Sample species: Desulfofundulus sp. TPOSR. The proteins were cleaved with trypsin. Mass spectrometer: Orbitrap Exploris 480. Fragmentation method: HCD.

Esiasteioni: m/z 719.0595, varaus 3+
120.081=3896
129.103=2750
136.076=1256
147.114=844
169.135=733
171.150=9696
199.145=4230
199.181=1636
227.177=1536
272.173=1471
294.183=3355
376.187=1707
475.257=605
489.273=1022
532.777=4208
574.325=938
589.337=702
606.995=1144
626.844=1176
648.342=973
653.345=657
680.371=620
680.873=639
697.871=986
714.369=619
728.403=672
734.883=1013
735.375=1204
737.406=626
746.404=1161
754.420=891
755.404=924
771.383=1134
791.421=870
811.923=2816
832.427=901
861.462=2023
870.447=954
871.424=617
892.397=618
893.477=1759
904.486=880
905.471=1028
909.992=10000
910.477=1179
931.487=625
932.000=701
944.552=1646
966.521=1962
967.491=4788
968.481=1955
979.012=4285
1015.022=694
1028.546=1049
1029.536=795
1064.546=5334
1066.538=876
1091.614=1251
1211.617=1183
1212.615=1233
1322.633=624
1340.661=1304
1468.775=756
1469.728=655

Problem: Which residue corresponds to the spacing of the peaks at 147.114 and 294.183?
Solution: Spacing 147.069 -> phenylalanine (F), residue mass 147.068.

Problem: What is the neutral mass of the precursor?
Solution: The expression (m/z − 1.00728) × 3 evaluates to 2154.157 Da.

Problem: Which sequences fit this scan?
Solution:
1. VVFDLIKEFPPDAFKDFK (0.99)

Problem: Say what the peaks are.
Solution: a2 171.150 | y9 1064.546 | y8 967.491 | y16²⁺ 979.012 | b2 199.145 | y9²⁺ 532.777 | imm F 120.081 | y2 294.183 | y1-H2O 129.103 | int. FDL 376.187 | b8 944.552 | int. LI-CO 199.181 | int. LI 227.177 | y11 1340.661 | b9 1091.614 | y10+i 1212.615 | y10 1211.617 | y17²⁺ 1028.546 | y15²⁺ 905.471 | int. FDLI 489.273 | y12²⁺ 734.883 | y7 870.447 | b5 574.325 | y6 755.404 | y13²⁺ 791.421 | y1 147.114 | y6-H2O 737.406 | b16²⁺ 931.487 | y11-H2O 1322.633 | int. VFDL 475.257

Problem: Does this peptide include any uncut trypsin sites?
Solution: The enzyme failed to cut after K7 and K15, giving a count of 2.